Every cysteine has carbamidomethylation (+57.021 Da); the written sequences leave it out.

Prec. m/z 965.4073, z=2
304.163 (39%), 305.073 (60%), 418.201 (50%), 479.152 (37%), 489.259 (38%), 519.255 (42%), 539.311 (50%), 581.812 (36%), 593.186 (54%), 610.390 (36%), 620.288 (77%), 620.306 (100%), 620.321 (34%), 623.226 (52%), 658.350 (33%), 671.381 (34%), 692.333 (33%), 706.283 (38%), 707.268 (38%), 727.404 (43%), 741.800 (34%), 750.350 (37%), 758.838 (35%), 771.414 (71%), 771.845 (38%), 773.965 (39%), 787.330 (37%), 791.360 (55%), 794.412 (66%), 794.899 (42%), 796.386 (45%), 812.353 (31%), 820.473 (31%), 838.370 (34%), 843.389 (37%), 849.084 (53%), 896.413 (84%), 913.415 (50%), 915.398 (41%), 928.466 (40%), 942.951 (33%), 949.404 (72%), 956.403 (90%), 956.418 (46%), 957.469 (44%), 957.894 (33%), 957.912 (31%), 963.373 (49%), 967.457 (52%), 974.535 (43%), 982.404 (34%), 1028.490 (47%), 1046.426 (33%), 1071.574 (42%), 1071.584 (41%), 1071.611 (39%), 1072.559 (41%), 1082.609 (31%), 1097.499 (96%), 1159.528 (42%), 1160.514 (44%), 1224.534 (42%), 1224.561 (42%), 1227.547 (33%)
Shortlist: {"CTSEDLQEAFETTNER": "99%"}
PTMs: only the fixed ones; Precursor mass error: -3.0 ppm; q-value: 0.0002; Protein's organism: Candidatus Lokiarchaeum; Precursor neutral mass: 1928.800 Da; Order taken from the database: C1-S3, E4-D5, Q7-E8, F10-E11, E15-R16
Ions assigned:
304.163  y2
418.201  y3
519.255  y4
593.186  b5
620.306  y5
706.283  b6
791.360  y13^2
896.413  y7
956.403  p-H2O^2
963.373  b8
967.457  y8
1224.561  y10

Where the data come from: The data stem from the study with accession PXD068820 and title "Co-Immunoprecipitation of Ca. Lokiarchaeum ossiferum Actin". Sample organism: Candidatus Lokiarchaeum ossiferum. Conditions of this sample: material: formaldehyde-crosslinked cell lysate; treatment: IgG beads (control); extract: immunoprecipitation, on-bead digest. Proteins were subjected to digestion with trypsin. Data were collected on timsTOF HT.